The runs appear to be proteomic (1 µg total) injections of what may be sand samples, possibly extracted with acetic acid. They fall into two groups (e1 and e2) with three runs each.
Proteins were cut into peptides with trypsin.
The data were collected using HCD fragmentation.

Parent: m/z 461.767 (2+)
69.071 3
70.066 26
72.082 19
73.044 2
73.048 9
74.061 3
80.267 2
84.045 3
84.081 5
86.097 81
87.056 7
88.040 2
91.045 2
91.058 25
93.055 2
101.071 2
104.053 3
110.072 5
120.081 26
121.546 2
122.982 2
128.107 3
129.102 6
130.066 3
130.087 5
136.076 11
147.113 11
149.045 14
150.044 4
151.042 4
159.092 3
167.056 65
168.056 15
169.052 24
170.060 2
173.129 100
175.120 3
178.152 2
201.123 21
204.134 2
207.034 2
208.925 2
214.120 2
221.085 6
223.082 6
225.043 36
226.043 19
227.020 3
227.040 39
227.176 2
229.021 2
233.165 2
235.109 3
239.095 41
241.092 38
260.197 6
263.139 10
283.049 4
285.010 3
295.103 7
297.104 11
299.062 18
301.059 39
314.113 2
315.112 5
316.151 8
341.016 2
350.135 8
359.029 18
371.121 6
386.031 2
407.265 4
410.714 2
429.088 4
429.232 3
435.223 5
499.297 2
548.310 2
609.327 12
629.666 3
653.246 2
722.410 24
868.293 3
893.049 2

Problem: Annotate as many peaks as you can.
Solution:
y1 +K 147.11
y2 +L 260.20
y3 +F 407.27
y5 +SD 609.33
y6 +L 722.41
b2 +SI 201.12
y1-H2O 129.10
y1-NH3 130.09
a2 173.13
internal LSD 316.15
internal SDF 350.14
internal ILSD 429.23
immonium K-NH3 84.08
immonium L/I 86.10
immonium D 88.04
immonium F 120.08

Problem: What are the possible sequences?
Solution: SILSDFLK (very likely)

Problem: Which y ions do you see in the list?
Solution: y1, y2, y3, y5 and y6.

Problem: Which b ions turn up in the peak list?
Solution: b2.

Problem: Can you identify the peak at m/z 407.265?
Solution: That peak, m/z 407.265, is y3: the last 3 residues (FLK), charge 1+.

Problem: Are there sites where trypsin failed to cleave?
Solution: There are none.